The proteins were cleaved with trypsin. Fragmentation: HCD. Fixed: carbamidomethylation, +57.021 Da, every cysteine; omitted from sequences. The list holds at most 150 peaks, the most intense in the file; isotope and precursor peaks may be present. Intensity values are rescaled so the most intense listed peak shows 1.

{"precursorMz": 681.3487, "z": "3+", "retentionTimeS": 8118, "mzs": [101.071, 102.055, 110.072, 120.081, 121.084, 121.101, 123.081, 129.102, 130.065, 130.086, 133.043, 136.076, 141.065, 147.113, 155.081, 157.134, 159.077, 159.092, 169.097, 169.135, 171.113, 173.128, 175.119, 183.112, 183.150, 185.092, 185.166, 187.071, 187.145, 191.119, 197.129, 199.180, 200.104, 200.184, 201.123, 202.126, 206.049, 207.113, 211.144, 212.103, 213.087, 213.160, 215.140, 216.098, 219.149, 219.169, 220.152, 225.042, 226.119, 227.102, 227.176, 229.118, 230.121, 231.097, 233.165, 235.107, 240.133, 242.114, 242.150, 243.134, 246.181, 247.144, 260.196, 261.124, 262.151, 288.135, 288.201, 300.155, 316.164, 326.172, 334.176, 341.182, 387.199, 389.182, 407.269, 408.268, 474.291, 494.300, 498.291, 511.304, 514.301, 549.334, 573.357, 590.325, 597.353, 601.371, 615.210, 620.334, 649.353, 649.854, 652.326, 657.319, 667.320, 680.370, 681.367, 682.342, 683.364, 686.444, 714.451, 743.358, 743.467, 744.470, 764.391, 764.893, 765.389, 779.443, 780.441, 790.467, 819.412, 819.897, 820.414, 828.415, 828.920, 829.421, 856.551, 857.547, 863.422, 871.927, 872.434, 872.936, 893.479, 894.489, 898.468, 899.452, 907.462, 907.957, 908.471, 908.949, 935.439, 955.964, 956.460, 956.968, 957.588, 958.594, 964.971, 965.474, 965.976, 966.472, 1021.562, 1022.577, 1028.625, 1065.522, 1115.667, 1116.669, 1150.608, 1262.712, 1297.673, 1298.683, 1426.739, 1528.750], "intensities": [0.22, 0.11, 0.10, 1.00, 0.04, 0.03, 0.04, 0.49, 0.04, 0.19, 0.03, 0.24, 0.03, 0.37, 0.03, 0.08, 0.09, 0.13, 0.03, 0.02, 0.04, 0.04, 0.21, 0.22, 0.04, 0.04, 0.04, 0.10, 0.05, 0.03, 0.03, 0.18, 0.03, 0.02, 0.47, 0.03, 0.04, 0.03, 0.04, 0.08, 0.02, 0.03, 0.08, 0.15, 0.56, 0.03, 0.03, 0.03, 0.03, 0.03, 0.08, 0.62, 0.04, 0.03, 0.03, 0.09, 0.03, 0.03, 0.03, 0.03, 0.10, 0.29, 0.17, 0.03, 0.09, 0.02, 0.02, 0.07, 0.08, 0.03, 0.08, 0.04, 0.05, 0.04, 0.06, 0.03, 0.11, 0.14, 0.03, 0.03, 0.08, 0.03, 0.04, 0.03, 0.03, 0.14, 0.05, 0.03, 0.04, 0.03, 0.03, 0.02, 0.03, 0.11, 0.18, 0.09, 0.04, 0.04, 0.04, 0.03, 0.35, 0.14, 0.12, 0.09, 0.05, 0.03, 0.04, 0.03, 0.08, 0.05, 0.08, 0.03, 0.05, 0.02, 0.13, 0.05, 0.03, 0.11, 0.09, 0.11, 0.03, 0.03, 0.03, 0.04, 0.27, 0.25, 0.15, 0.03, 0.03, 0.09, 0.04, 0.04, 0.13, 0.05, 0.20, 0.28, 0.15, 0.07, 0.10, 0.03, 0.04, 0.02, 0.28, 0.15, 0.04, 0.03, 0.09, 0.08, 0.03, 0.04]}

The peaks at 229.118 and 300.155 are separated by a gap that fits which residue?
Observed difference: 71.037. Matching residue: alanine (A). Residue mass: 71.037.

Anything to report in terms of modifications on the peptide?
No, none.

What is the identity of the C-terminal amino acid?
That is lysine (K).

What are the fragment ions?
147.11  y1 +K
260.20  y2 +L
407.27  y3 +F
494.30  y4 +S
779.44  y6 +VW
893.48  y7 +N
1021.56  y8 +K
1150.61  y9 +E
1297.67  y10 +F
649.35  y10^2
1426.74  y11 +E
764.39  y12^2 +T
828.42  y13^2 +Q
871.93  y14^2 +S
907.46  y15^2 +A
964.97  y16^2 +D
229.12  b2 +ID
300.16  b3 +A
129.10  y1-H2O
130.09  y1-NH3
819.41  y13-H2O^2
819.90  y13-NH3^2
863.42  y14-NH3^2
898.47  y15-H2O^2
955.96  y16-H2O^2
201.12  a2
101.07  immonium Q
102.06  immonium E
120.08  immonium F
159.09  immonium W
121.08  immonium F iso1
202.13  a2 iso1
230.12  b2 iso1
649.85  y10^2 iso1
764.89  y12^2 iso1
765.39  y12^2 iso2
828.92  y13^2 iso1
829.42  y13^2 iso2
872.43  y14^2 iso1
872.94  y14^2 iso2
907.96  y15^2 iso1
956.46  y16-H2O^2 iso1
956.97  y16-H2O^2 iso2
965.47  y16^2 iso1
965.98  y16^2 iso2
966.47  y16^2 iso3
1298.68  y10 iso1

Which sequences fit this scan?
IDASQTEFEKNVWSFLK
Match probability: 99%

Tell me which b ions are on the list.
b2 and b3.